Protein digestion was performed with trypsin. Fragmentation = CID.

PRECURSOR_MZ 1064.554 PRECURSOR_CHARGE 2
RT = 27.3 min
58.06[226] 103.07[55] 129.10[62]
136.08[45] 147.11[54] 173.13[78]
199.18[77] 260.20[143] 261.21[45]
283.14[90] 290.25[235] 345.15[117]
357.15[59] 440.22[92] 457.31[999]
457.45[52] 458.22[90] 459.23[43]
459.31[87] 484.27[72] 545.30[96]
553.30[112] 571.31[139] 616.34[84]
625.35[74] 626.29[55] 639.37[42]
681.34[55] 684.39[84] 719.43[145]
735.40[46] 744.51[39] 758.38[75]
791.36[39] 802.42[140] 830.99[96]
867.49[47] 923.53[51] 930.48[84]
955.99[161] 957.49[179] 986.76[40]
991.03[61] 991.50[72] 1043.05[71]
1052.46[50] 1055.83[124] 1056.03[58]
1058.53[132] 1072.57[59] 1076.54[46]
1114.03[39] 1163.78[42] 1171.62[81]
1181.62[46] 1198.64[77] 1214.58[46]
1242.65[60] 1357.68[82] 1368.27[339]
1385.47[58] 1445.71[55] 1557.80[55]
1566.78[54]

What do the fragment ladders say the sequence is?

The precursor at m/z 1064.554, charge 2+, has a neutral mass of 2127.093 Da.

Reading the y ions from the C-terminus, with water plus a proton (19.018) as the start:
y1 147.11: +128.09 = K
y2 260.20: +113.09 = L/I
y? 545.30: +285.10 = residues not identified by this step
y? 616.34: +71.04 = A
y? 802.42: +186.08 = W
y? 930.48: +128.06 = Q
y? 1058.53: +128.05 = Q
y? 1171.62: +113.09 = L/I
y? 1242.65: +71.03 = A
y? 1357.68: +115.03 = D
y? 1557.80: +200.12 = a mass that would fit L/I + S, or T + V
Step from the final y ion to the whole peptide (MH+): 570.30 = residues not identified by this step

Start at 1.007 (a proton) and follow the b series from the N-terminus:
b? 458.22: +457.21 = residues not identified by this step
b? 571.31: +113.09 = L/I
b? 684.39: +113.08 = L/I
b? 957.49: +273.10 = a mass that would fit C(+57.02) + L/I, or S + W
b? 1198.64: +241.15 = a mass that would fit L/I + Q

b 684.39 plus y 1357.68 differs from the neutral mass plus two protons by 87.04 = S

Putting the steps together: (457.21 Da)LLSDALQQWA(285.10 Da)LK. This is not a full sequence. Leu and Ile weigh the same, so both are written L.

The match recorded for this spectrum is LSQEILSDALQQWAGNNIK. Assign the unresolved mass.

457.21 Da is LSQE, whose residues add up to 457.217.
285.10 Da is GNN, whose residues add up to 285.107.
Total: 2127.096 Da calculated, 2127.093 Da from the precursor.

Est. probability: 99%
Fragment assignments: 147.11 y(1) | 260.20 y(2) | 545.30 y(5) | 616.34 y(6) | 802.42 y(7) | 930.48 y(8) | 1058.53 y(9) | 1171.62 y(10) | 1242.65 y(11) | 1357.68 y(12) | 1557.80 y(14) | 458.22 b(4) | 571.31 b(5) | 684.39 b(6) | 957.49 b(9) | 1198.64 b(11) | 129.10 y(1)-H2O | 955.99 y(17)-NH3^2 | 440.22 b(4)-H2O | 553.30 b(5)-H2O | 1181.62 b(11)-NH3 | 1566.78 b(14)-NH3 | 173.13 a(2) | 1056.03 parent-NH3^2 | 357.15 internal AGNN | 484.27 internal QEIL